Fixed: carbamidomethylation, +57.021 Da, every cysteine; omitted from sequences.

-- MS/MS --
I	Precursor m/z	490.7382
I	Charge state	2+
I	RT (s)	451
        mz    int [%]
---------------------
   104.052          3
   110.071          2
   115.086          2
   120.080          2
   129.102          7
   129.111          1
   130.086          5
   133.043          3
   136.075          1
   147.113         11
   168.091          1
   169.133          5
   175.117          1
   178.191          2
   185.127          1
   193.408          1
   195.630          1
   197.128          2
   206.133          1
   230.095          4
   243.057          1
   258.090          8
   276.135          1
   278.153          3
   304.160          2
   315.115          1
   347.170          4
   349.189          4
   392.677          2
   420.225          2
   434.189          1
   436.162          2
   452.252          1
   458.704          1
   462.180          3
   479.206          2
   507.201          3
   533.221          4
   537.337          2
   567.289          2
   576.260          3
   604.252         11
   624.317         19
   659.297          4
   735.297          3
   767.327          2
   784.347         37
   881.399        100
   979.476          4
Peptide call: VPCGFAAMK
Confidence: 0.99
Mods: only the fixed ones
Calculated mass: 979.4619 Da
Share of listed intensity explained: 85%
Precursor neutral mass: 979.462 Da
Order not shown by the fragments: none
Peak assignments: 881.40 = y8, 784.35 = y7, 624.32 = y6, 604.25 = int PCGFAA, 147.11 = y1, 258.09 = int PC, 129.10 = y1-H2O, 169.13 = a2, 130.09 = y1-NH3, 347.17 = int GFAA, 230.10 = int PC-CO, 349.19 = y3, 533.22 = int PCGFA, 462.18 = int PCGF, 278.15 = y2, 104.05 = imm(M), 133.04 = imm(C(cam)), 392.68 = y7++, 197.13 = b2, 120.08 = imm(F), 420.23 = y4, 567.29 = y5, 767.33 = y7-NH3, 436.16 = int CGFA, 276.14 = int GFA

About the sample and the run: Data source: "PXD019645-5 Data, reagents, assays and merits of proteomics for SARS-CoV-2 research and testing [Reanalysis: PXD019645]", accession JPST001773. The enzyme used for digestion was trypsin. Which instrument? Orbitrap Fusion Lumos.